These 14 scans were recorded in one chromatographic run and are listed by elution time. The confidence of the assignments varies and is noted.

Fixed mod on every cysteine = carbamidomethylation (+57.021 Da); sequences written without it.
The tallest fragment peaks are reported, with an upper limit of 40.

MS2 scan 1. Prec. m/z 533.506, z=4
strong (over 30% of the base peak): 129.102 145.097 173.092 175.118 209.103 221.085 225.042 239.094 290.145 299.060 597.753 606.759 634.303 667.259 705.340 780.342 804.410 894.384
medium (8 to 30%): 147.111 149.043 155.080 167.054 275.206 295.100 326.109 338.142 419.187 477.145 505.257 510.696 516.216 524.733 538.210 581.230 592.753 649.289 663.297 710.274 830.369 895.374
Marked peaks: 129.102: y1-H2O+, 147.111: y1+, 209.103: b2+, 275.206: y2+, 338.142: b3+, 505.257: y4+, 581.230: b5+, 597.753: b11-H2O++, 606.759: b11++, 634.303: y5+, 663.297: b12++, 705.340: y6+, 710.274: b6+, 804.410: y7+
Sequence: AHEQDEKSDTAIVAEDDKK at M+2
Conf.: 99%
Not ruled out: none
Elemental formula: C87H141N25O37 | Calculated mass: 2127.9920 Da

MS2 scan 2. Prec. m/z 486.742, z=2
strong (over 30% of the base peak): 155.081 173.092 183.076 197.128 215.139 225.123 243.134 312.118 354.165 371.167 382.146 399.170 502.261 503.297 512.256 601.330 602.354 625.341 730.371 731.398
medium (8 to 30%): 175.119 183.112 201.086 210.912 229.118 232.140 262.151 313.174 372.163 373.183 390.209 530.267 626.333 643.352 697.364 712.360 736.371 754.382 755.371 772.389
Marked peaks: 173.092: a2+, 175.119: y1+, 183.076: b2-H2O+, 201.086: b2+, 312.118: b3-H2O+, 530.267: y5+, 643.352: y6+, 754.382: y7-H2O+, 755.371: y7-NH3+, 772.389: y7+
Sequence: EAELQGGP(+15.99)R
Conf.: 70%
Not ruled out: none

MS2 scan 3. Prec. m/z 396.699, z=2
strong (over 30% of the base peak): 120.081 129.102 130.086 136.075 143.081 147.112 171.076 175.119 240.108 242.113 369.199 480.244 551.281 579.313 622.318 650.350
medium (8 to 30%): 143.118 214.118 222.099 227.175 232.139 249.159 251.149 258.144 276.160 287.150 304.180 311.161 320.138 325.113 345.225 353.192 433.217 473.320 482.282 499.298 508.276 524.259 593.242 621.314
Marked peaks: 120.081: immonium F, 129.102: y1-H2O+, 130.086: y1-NH3+, 143.081: a2+, 147.112: y1+, 171.076: b2+, 214.118: a3+, 242.113: b3+, 258.144: y2-H2O+, 480.244: y4+, 551.281: y5+, 622.318: y6+
Sequence: (+27.99)-AAAAGFEK
Conf.: 85%
Not ruled out: none
Elemental formula: C35H53N9O12 | Calculated mass: 791.3814 Da

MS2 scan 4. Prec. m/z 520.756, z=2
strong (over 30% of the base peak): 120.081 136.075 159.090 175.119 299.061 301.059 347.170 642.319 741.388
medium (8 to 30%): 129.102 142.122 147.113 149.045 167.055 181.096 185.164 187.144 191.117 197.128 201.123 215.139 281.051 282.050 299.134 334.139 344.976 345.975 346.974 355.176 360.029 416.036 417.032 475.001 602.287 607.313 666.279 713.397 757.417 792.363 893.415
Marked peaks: none
Sequence: no reliable match

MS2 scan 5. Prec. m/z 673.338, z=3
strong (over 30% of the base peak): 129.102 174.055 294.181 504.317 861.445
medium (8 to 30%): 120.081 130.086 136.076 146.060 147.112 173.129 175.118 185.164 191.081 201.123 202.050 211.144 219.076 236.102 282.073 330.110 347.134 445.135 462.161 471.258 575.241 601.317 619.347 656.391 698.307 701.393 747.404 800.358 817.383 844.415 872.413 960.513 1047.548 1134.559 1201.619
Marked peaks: 120.081: immonium F, 129.102: y1-H2O+, 130.086: y1-NH3+, 147.112: y1+, 191.081: a1+, 211.144: internal PI, 294.181: y2+, 330.110: b2-NH3+, 347.134: b2+, 445.135: b3-NH3+, 462.161: b3+, 471.258: internal DIKN, 504.317: y4+, 575.241: b4+, 601.317: y11++, 619.347: y5+, 747.404: y6+, 800.358: b6-NH3+, 817.383: b6+, 844.415: y7-NH3+, 861.445: y7+, 960.513: y8+, 1047.548: y9+, 1201.619: y11+
Sequence: W(+31.99)QDIKNPGSVNQDPIFK
Conf.: 90%
Not ruled out: none
Elemental formula: C90H136N24O29 | Calculated mass: 2016.9905 Da

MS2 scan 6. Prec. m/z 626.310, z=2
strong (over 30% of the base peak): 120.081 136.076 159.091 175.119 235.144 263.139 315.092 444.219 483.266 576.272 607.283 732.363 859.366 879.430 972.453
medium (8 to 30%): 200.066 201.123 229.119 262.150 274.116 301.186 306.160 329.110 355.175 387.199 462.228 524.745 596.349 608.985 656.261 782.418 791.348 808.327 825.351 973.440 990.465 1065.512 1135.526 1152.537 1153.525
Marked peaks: 120.081: immonium F, 159.091: immonium W, 175.119: y1+, 262.150: y2+, 274.116: internal SW, 355.175: b3-H2O+, 444.219: y4-H2O+, 462.228: y4+, 524.745: y8-NH3++, 576.272: y5+, 732.363: y6+, 879.430: y7+, 972.453: b8-H2O+, 973.440: b8-NH3+, 990.465: b8+, 1065.512: y8+, 1135.526: y9-NH3+, 1152.537: y9+
Sequence: VSWFK(+27.99)NAESR
Conf.: 90%
Not ruled out: none
Elemental formula: C56H82N16O17 | Calculated mass: 1250.6044 Da

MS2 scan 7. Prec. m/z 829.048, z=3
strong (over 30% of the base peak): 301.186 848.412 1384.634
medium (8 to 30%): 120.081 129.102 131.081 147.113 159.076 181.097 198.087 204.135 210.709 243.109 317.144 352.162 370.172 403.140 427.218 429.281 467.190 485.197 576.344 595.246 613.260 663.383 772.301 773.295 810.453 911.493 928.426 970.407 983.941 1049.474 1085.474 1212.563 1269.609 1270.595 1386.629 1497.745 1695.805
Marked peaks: 120.081: immonium F, 129.102: y1-H2O+, 131.081: a2+, 147.113: y1+, 159.076: b2+, 198.087: b3-H2O+, 204.135: y2+, 243.109: internal NQ, 301.186: y3+, 317.144: b4+, 370.172: b5-H2O+, 403.140: internal NQC, 427.218: internal PTID, 429.281: y4+, 485.197: b6-NH3+, 576.344: y5+, 613.260: b7-NH3+, 663.383: y6+, 772.301: b8-H2O+, 773.295: b8-NH3+, 810.453: y7+, 848.412: y16++, 911.493: y8+, 928.426: y17++, 970.407: b10-H2O+, 983.941: y18-NH3++, 1049.474: y19++, 1269.609: y12+, 1384.634: y13+, 1695.805: y16+
Sequence: GTGTANQCPTIDGGS(+27.99)ETFSFKPGK
Conf.: 85%
Not ruled out: none
Elemental formula: C105H161N29O39S | Calculated mass: 2484.1227 Da

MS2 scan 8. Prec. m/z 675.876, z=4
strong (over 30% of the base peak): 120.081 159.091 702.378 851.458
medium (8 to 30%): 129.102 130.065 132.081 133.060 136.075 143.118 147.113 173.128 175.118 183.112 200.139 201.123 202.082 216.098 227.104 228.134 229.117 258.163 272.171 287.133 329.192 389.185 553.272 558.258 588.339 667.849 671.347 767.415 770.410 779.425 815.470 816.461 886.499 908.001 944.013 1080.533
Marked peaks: 129.102: y1-H2O+, 136.075: immonium Y, 147.113: y1+, 588.339: y5+, 702.378: y6+, 767.415: b14++, 815.470: y7+, 851.458: b16++, 886.499: y8+, 908.001: b17++
Sequence: KLESSLKLYAP(+15.99)ESAPALALNAQIEK
Conf.: 30%
Not ruled out: none

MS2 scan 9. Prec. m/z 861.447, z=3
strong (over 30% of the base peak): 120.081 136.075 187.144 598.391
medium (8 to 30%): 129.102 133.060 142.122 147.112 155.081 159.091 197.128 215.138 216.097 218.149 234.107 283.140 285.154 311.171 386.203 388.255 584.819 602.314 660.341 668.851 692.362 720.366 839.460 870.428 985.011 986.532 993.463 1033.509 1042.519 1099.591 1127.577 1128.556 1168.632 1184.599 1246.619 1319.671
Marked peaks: 120.081: immonium F, 129.102: y1-H2O+, 147.112: y1+, 155.081: internal GP, 187.144: a2+, 197.128: b2-H2O+, 215.138: b2+, 216.097: internal TN, 218.149: y2+, 285.154: internal NGL, 311.171: b3-H2O+, 386.203: b4+, 388.255: y4+, 598.391: y6+, 660.341: y13-NH3++, 668.851: y13++, 985.011: y18++, 1033.509: y19-H2O++, 1042.519: y19++, 1127.577: y21++, 1184.599: y22++, 1246.619: b11+, 1319.671: y13-NH3+
Sequence: ITNGLDFEDKLHQGGPFDPLGLAK
Conf.: 40%
Not ruled out: none

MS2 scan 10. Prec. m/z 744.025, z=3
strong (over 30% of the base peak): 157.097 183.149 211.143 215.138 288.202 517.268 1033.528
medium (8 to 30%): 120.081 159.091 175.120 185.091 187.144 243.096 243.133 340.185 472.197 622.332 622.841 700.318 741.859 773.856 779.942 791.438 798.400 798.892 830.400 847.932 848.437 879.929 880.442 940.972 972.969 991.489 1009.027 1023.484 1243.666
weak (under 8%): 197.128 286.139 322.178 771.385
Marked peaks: 120.081: immonium F, 157.097: a2+, 159.091: immonium W, 175.120: y1+, 185.091: b2+, 286.139: b3+, 288.202: y2+, 472.197: b5+, 700.318: y11++, 741.859: y12-CH4SO++, 773.856: y12++, 798.400: y13-CH4SO++, 830.400: y13++, 847.932: y14-CH4SO++, 848.437: y14-CH4SO++ isotope, 879.929: y14++, 972.969: y16++, 991.489: y17-CH4SO++, 1023.484: y17++
Sequence: SPTGEVIFGGETM(+15.99)RFW(+15.99)DLR
Conf.: 35%
Not ruled out: none

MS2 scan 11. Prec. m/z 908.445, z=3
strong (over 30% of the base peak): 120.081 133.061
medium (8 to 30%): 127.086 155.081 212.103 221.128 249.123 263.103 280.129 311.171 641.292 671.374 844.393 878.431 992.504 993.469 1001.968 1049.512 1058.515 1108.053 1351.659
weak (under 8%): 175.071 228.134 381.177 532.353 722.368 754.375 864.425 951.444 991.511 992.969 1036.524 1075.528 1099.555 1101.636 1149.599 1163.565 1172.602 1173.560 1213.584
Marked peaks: 120.081: immonium F, 127.086: a2+, 133.061: y1+, 155.081: b2+, 221.128: internal TF-CO, 228.134: internal NL, 249.123: internal TF, 263.103: y2-NH3+, 280.129: y2+, 381.177: y3+, 641.292: b6-NH3+, 754.375: b7-NH3+, 844.393: y14++, 951.444: b16++, 992.969: b17-H2O++, 993.469: b17-NH3++, 1001.968: b17++, 1036.524: b9+, 1049.512: b18-H2O++, 1058.515: b18++, 1099.555: b19-NH3++, 1108.053: b19++, 1149.599: b10+, 1163.565: b20-NH3++, 1213.584: b21-H2O++, 1351.659: b12+
Sequence: GPFENLLQHLSDPW(+15.99)HNTIVQTFN
Conf.: 45%
Not ruled out: GPFENLLQHLSDPWH(+15.99)NTIVQTFN, probability 15%; GPFENLLQHLSDP(+15.99)WHNTIVQTFN, probability 10%

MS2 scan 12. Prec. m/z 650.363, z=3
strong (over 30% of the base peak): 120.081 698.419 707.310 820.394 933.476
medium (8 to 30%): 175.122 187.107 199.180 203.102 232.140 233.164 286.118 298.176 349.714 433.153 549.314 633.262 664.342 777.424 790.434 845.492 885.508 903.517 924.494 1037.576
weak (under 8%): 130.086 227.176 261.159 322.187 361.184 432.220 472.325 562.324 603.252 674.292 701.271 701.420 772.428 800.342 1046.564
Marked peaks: 120.081: immonium F, 175.122: y1+, 199.180: internal LI-CO, 203.102: b2+, 227.176: internal LI, 232.140: y2+, 233.164: internal LF-CO, 261.159: internal LF, 298.176: b3-H2O+, 361.184: y3+, 432.220: y4+, 562.324: b5+, 633.262: y5-NH3+, 707.310: y6+, 772.428: b7-H2O+, 790.434: b7+, 820.394: y7+, 885.508: b8-H2O+, 903.517: b8+, 933.476: y8+, 1046.564: y9+
Sequence: TTLFVVELILIGW(+31.99)AEGR
Conf.: 90%
Not ruled out: none
Elemental formula: C91H145N21O26 | Calculated mass: 1948.0670 Da

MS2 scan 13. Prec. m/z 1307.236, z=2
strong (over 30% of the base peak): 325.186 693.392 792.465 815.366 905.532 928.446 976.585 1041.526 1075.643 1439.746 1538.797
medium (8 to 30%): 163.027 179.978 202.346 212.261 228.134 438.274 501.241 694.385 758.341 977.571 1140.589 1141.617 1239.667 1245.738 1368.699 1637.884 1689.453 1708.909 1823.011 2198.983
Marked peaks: 228.134: a2+, 325.186: a3+, 501.241: y3+, 693.392: b6+, 758.341: y6+, 792.465: b7+, 815.366: y7+, 905.532: b8+, 928.446: y8+, 976.585: b9+, 1041.526: y9+, 1075.643: b10+, 1140.589: y10+, 1239.667: y11+, 1245.738: b12+, 1368.699: y12+, 1439.746: y13+, 1538.797: y14+, 1637.884: y15+, 1708.909: y16+
Sequence: (+27.99)-NIPINLVLAVVAEVVLLGGAEYYR
Conf.: 55%
Not ruled out: none

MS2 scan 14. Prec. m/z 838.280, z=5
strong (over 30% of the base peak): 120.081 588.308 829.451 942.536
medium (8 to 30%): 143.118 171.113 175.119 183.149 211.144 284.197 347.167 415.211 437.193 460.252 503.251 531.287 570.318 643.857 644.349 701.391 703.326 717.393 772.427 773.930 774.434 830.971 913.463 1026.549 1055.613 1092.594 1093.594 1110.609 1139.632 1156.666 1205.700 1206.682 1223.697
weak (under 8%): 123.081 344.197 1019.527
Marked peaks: 120.081: immonium F, 143.118: a2+, 171.113: b2+, 175.119: y1+, 183.149: internal IP-CO, 211.144: internal IP, 284.197: b3+, 347.167: y3+, 460.252: y4+, 503.251: internal PIYE, 531.287: y5+, 570.318: y12-NH3++, 588.308: y6+, 643.857: y13-NH3++, 701.391: y7+, 703.326: internal PIYEAE, 772.427: y8+, 829.451: y9+, 942.536: y10+, 1055.613: y11+, 1092.594: b11-H2O+, 1093.594: b11-NH3+, 1110.609: b11+, 1139.632: y12-NH3+, 1156.666: y12+, 1205.700: b12-H2O+, 1206.682: b12-NH3+, 1223.697: b12+
Sequence: GILAQLNLETGIPIYEAEPLLLFFILFTLLGAIGALGDR at M+2
Conf.: 90%
Not ruled out: none
Elemental formula: C200H318N44O53 | Calculated mass: 4184.3541 Da

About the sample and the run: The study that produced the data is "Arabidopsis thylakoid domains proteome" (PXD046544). Organism: Arabidopsis thaliana. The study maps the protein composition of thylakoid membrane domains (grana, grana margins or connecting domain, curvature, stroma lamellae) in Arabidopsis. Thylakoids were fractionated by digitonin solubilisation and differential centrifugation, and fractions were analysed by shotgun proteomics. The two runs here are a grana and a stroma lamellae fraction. Sample conditions: strain: Col-0; genotype: wild type; material: thylakoid grana fraction. The digestion used trypsin. MS instrument: Q Exactive | fragmentation: HCD.